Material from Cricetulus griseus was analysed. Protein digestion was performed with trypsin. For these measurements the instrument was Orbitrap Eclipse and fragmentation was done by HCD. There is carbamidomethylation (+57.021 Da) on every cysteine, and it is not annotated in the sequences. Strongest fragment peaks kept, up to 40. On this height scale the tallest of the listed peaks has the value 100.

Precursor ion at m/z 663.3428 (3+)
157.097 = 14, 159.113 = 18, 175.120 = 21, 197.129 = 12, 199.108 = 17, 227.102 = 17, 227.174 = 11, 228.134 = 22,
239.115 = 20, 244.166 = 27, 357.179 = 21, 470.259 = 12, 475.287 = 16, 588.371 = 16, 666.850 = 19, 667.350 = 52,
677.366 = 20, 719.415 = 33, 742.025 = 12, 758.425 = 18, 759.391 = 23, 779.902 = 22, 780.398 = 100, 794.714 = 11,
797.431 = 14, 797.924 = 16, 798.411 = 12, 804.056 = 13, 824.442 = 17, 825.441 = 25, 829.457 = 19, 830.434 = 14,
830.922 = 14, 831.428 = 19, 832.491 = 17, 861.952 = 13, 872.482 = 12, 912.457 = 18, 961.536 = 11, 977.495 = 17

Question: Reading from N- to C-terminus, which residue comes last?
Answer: K, that is, lysine.

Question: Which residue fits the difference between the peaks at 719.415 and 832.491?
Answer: The observed gap, 113.076, agrees with the residue mass of leucine or isoleucine (L/I), 113.084.

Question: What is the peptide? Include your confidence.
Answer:
  INELPTEETEIMIVQTK: 99%

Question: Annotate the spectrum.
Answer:
b2+	228.134
b3+	357.179
b4+	470.259
y4+	475.287
y5+	588.371
y6+	719.415
y7+	832.491
y8+	961.536